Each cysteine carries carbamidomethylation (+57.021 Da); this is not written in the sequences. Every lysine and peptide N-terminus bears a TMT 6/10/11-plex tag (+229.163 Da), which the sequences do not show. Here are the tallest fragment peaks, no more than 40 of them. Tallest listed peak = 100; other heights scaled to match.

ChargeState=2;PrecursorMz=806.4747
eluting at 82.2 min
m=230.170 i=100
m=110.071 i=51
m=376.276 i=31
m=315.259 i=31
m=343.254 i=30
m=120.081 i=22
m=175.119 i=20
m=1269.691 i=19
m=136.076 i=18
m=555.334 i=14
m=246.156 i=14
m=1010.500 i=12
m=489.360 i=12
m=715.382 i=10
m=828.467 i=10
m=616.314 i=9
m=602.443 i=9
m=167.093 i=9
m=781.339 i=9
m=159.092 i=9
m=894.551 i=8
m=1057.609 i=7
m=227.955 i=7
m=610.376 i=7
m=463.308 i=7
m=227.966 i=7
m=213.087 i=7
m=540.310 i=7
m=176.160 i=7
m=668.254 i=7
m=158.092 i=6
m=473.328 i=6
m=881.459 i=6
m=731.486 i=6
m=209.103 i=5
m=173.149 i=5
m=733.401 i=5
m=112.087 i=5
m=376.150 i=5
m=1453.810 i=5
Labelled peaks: 376.28 [y1]; 489.36 [y2]; 602.44 [y3]; 731.49 [y4]; 894.55 [y5]; 1057.61 [y6]; 1269.69 [y8]; 343.25 [b1]; 555.33 [b3]; 881.46 [b5]; 1010.50 [b6]; 315.26 [a1]; 376.15 [int PDY]; 668.25 [int PDYYE]; 781.34 [int PDYYEI]; 136.08 [imm(Y)]; 230.17 [intact tag]
Rank 1: LPDYYEIIK (prob. 99%)
PTMs: only the fixed ones
Chemical formula: C72[13C]8H124N12[15N]2O20
Calculated mass: 1610.9325 Da
Matched intensity: 57%
Backbone bonds with an ion: 7 of 8
From protein: ATP-dependent helicase brm (brm, P25439)
Observed mass: 1610.935 Da

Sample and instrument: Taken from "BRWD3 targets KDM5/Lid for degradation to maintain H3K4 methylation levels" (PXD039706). Organism of origin: Drosophila melanogaster. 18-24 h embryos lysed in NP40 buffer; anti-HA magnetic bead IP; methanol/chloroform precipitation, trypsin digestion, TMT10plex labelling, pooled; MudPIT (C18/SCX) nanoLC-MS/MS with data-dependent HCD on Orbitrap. The sample: material: embryos; time: 18-24 h after egg laying; extract: anti-HA immunoprecipitation; mixed conditions: BRWD3-HA IP and Oregon-R control IP, 3 replicates each. Proteins were cut into peptides with trypsin. Precursors were fragmented using HCD; instrument: Orbitrap Fusion.